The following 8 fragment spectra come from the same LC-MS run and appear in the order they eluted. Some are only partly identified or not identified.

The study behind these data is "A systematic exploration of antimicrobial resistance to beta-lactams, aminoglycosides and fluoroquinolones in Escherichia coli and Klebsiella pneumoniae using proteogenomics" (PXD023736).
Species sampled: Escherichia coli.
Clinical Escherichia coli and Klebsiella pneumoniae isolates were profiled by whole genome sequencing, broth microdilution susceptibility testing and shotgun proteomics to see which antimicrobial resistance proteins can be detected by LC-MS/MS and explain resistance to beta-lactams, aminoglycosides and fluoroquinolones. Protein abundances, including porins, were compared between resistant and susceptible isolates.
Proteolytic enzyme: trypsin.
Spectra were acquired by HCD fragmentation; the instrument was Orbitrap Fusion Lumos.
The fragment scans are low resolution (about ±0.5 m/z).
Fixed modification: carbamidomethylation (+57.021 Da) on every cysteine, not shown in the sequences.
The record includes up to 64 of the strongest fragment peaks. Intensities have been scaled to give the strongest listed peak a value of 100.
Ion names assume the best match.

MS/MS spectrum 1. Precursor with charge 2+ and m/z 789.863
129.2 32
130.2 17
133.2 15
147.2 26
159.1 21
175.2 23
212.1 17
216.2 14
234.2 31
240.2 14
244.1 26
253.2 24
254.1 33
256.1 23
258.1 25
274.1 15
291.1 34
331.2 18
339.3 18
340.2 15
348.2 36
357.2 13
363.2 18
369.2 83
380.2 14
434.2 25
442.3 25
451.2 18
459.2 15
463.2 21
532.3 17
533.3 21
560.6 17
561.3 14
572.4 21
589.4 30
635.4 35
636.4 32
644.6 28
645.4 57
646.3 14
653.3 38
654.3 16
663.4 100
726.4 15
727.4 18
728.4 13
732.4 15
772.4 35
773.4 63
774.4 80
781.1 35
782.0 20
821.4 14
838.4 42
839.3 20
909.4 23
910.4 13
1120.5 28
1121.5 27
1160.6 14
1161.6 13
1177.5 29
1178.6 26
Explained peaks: y1 +K (147.2), y2 +S (234.2), y3 +N (348.2), y4 +D (463.2), y5 +W[+3.9949] (653.3), y7 +GK (838.4), y8 +A (909.4), y10 +PN (1120.5), y11 +G (1177.5), y11++ (589.4), b2 +AS (159.1), b3 +D (274.1), b5 +QG (459.2), y1-H2O (129.2), y3-NH3 (331.2), y7-NH3 (821.4), b3-H2O (256.1), parent-H2O++ (781.1), y5 iso1 (654.3), y7 iso1 (839.3), y8 iso1 (910.4), y11 iso1 (1178.6)
Best candidate: ASDQGPNAGKW[+3.9949]DNSK
Probability: 90%
Share of listed intensity explained: 33%
Cleavages seen: 11 of 14
Order taken from the database: A1-S2, P6-N7, G9-K10

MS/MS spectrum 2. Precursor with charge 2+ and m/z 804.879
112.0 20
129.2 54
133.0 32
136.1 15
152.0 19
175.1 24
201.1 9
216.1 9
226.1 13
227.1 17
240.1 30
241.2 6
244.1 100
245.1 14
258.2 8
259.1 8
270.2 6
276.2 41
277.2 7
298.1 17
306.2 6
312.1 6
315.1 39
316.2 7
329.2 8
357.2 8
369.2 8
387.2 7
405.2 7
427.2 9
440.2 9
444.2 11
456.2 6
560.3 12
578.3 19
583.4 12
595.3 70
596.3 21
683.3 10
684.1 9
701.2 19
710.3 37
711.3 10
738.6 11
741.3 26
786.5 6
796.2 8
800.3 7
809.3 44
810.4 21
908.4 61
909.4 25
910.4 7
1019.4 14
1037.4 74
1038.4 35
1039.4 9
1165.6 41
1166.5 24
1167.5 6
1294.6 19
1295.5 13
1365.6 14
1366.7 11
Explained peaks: y1 +R (175.1), y2 +T (276.2), y3 +E (405.2), y4 +W[+3.9949] (595.3), y5 +D (710.3), y6 +V (809.3), y7 +V (908.4), y8 +E (1037.4), y9 +K (1165.6), y9++ (583.4), y10 +E (1294.6), y11 +A (1365.6), b2 +DQ (244.1), b3 +A (315.1), b4 +E (444.2), b6 +KE (701.2), b7 +V (800.3), y2-H2O (258.2), y3-H2O (387.2), y4-NH3 (578.3), y8-H2O (1019.4), b2-H2O (226.1), b2-NH3 (227.1), b3-NH3 (298.1), b4-NH3 (427.2), a2 (216.1), b6-H2O or y11++ (683.3), y4 iso1 (596.3), y5 iso1 (711.3), y6 iso1 (810.4), y7 iso1 (909.4), y8 iso1 (1038.4), y9 iso1 (1166.5), y10 iso1 (1295.5), y11 iso1 (1366.7)
Best candidate: DQAEKEVVDW[+3.9949]ETR
Probability: 90%
Share of listed intensity explained: 71%
Cleavages seen: 11 of 12
Order taken from the database: D1-Q2

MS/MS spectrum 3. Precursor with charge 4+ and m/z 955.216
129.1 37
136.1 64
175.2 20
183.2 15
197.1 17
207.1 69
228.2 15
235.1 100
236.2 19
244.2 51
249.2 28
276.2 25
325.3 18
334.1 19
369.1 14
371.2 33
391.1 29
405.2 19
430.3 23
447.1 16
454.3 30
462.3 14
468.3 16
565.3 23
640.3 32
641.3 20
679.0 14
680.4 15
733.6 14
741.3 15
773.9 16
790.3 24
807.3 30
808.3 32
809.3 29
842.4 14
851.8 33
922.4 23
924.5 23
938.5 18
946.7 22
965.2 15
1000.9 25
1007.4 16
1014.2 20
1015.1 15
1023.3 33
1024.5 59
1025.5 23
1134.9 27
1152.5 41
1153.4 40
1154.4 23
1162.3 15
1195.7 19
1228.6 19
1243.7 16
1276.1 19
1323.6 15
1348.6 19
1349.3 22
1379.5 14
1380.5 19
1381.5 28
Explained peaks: y1 +R (175.2), y2 +T (276.2), y3 +E (405.2), y4 +C (565.3), y6 +QN (807.3), y7 +D (922.4), y8 +T (1023.3), y9 +E (1152.5), y12 +GGI (1379.5), y24++ (1380.5), b2 +AY (235.1), b3 +V (334.1), b4 +G (391.1), b19++ (1014.2), b24+++ (851.8), y6-NH3 (790.3), a2 (207.1), a5 (462.3), immonium Y (136.1)
Best candidate: AYVGVDPVKEPIPVRPTAHYTM[+15.9949]GGIETDQNCETR as its M+1 isotope
Probability: 80%

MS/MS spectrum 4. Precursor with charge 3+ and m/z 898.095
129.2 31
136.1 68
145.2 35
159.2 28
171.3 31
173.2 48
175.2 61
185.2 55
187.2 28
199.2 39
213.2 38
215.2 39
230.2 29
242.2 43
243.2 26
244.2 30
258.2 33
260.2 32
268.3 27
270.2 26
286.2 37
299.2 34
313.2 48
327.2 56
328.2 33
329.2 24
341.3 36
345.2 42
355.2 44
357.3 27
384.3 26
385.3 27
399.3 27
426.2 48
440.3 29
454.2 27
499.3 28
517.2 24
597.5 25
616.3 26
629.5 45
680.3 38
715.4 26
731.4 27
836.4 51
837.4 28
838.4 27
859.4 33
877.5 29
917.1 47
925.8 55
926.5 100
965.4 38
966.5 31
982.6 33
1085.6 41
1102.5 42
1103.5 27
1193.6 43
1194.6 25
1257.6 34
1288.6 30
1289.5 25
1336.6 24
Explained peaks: y1 +R (175.2), y6 (680.3), y8 +GV (836.4), y9 +E (965.4), y10 +H (1102.5), y12 +GE (1288.6), y16++ (877.5), y17++ +P (925.8), y18++ +L (982.6), b2 +TA (173.2), b3 +S (260.2), b6 +AAD (517.2), a2 (145.2), b7 or y11++ (616.3), y8 iso1 (837.4), y10 iso1 (1103.5), y12 iso1 (1289.5)
Best candidate: TASAADVILPSTSW[+3.9949]GEHEGVFTAADR
Probability: 85%
Share of listed intensity explained: 27%
Cleavages seen: 12 of 25
Order taken from the database: T1-A2, A4-D6, V7-I8, S11-W14, G15-E16, G19-V20, F21-D25

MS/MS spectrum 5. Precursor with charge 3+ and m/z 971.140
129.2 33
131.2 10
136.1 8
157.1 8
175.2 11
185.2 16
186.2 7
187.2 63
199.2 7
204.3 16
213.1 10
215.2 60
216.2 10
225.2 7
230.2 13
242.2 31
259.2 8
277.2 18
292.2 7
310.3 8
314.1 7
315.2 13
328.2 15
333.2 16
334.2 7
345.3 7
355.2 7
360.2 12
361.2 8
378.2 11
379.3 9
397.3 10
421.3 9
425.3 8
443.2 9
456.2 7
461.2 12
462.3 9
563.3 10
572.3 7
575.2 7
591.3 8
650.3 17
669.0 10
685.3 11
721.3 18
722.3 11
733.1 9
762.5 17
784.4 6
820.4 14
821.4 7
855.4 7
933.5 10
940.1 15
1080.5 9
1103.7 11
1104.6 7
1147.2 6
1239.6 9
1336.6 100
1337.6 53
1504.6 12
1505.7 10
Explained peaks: y2 +GK (204.3), y3 +E (333.2), y5 +TE (563.3), y6 +S (650.3), y7 +A (721.3), y8 +V (820.4), y9 +I (933.5), y10 +F (1080.5), y20++ (1103.7), y21++ +S (1147.2), b2 +TL (215.2), b3 +L (328.2), b4 +Q (456.2), y1-H2O (129.2), y3-H2O (315.2), a2 (187.2), a5 (591.3), y13 or b14 (1504.6), immonium Y (136.1), y7 iso1 (722.3), y8 iso1 (821.4)
Best candidate: TLLQYSPSSTNSQPW[+3.9949]HFIVASTEEGK
Probability: 85%
Share of listed intensity explained: 39%
Cleavages seen: 13 of 25
Order taken from the database: T1-L2, P7-H16, T22-E23, G25-K26

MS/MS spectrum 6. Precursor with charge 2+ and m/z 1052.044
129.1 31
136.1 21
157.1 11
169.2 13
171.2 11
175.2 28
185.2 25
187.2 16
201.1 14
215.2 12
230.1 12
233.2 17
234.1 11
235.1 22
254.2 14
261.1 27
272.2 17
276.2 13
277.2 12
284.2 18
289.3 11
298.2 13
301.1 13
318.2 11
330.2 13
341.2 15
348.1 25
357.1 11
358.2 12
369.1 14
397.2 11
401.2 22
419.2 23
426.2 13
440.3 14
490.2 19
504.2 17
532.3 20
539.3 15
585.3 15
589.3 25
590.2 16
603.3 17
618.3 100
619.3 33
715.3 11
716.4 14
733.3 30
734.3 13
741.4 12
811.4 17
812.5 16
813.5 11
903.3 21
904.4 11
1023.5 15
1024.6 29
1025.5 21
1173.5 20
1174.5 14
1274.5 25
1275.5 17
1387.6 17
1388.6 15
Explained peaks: y1 +R (175.2), y5 (504.2), y7 +GG (618.3), y8 +N[+0.9840] (733.3), y10 +GI (903.3), y13 +GNV (1173.5), y14 +T (1274.5), y15 +L (1387.6), b2 +AI (185.2), b3 +S (272.2), b4 +M[+15.9949] (419.2), b5 +L (532.3), b6 +A (603.3), b7 +I (716.4), y8-H2O (715.3), b3-H2O (254.2), b4-H2O (401.2), b6-H2O (585.3), b8-H2O (811.4), a2 or y1-H2O (157.1), y7 iso1 (619.3), y8 iso1 (734.3), y10 iso1 (904.4), y13 iso1 (1174.5), y14 iso1 (1275.5), y15 iso1 (1388.6)
Best candidate: AISM[+15.9949]LAILTGNVGIN[+0.9840]GGNSGAR
Probability: 95%
Share of listed intensity explained: 49%
Cleavages seen: 13 of 21
Order taken from the database: A1-I2, G10-V12, G13-I14, N18-A21

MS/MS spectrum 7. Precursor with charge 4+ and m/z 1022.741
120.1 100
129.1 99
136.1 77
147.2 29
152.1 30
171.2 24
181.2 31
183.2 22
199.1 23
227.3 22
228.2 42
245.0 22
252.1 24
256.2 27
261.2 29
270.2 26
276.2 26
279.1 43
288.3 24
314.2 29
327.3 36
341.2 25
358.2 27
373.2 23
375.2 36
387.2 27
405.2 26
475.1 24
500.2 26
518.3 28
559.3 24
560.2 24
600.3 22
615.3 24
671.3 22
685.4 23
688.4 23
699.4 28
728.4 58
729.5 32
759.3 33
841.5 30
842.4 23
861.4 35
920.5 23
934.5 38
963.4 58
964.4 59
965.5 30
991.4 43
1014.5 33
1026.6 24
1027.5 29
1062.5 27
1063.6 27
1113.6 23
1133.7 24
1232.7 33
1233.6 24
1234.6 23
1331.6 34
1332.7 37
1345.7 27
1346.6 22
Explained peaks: y1 +K (147.2), y2 +N (261.2), y3 +N (375.2), y5 +AL (559.3), y6 +E (688.4), y7 +A (759.3), y9 +GF (963.4), y10 +V (1062.5), y13 +PTA (1331.6), b5 (500.2), b16++ (934.5), b17++ +L (991.4), b18++ +A (1026.6), y1-H2O (129.1), y3-NH3 (358.2), y6-NH3 (671.3), b9-H2O (920.5), a6 (600.3), y11 or b20++ (1133.7), immonium F (120.1)
Best candidate: AADNKKPVNSW[+3.9949]TCEDFLAVDESFQPTAVGFAEALNNK
Probability: 30%

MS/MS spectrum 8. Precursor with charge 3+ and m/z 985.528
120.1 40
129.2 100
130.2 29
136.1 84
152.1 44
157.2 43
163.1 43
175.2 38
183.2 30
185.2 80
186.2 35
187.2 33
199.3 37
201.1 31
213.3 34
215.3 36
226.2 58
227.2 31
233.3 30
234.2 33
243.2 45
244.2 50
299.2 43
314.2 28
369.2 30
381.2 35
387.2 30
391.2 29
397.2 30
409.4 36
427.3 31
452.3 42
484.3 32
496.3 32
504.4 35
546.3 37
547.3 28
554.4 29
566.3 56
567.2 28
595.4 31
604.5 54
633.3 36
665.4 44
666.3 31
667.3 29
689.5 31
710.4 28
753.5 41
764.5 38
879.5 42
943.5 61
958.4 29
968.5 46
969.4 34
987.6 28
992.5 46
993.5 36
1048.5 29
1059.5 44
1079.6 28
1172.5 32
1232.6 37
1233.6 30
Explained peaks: y2 +SK (234.2), y3 +F (381.2), y4 +A (452.3), y5 +N (566.3), y6 +V (665.4), y7 +V (764.5), y8 +D (879.5), y9 +L (992.5), b2 +LA (185.2), b3 +N (299.2), b4 +K (427.3), b8++ (409.4), b11++ +IYN (604.5), b13++ +LG (689.5), b15++ +AG (753.5), a2 (157.2), immonium F (120.1), immonium Y (136.1), y9 iso1 (993.5)
Best candidate: LANKPGVHIYNLGAGVGN[+0.9840]SVLDVVNAFSK
Probability: 55%
Lower-ranked matches: LANKPGVHIYN[+0.9840]LGAGVGNSVLDVVNAFSK (prob. 25%); LANKPGVHIYNLGAGVGNSVLDVVNAFSK as its M+1 isotope (prob. 15%)